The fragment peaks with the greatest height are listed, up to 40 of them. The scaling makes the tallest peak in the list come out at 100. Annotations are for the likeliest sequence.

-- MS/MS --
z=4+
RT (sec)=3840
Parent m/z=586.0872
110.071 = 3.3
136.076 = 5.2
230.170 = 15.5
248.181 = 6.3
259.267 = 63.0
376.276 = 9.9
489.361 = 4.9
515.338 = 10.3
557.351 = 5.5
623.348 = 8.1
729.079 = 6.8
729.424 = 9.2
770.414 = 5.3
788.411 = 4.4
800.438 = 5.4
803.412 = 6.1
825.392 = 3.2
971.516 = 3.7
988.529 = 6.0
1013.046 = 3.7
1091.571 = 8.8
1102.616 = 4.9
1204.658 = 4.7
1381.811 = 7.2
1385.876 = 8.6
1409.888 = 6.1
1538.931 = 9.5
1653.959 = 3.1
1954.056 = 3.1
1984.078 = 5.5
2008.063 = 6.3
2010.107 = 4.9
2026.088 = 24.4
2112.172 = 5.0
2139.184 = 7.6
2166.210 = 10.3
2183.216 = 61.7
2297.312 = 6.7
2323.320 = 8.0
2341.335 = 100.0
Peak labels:
376.276 y1
1538.931 y9
1653.959 y10
803.412 b6
2341.335 precursor
230.170 tag ion
Proposed peptides:
- [+229.1629]-TGQTADEVLNTLNK[+229.1629]K[+229.1629], carrying a sodium ion in place of a proton (+21.982 Da) at an undetermined site (35%)

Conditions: The sample was sourced from Bacillus subtilis PY79. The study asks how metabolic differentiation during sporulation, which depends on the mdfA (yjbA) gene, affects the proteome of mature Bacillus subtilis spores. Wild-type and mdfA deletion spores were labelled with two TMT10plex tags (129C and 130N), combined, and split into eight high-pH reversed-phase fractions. Recorded for this sample: strain: PY79; material: mature spores; extract: high pH reversed-phase peptide fraction; fraction: 5. Protease used: trypsin. The mass spectrometer used for acquisition was Orbitrap Fusion.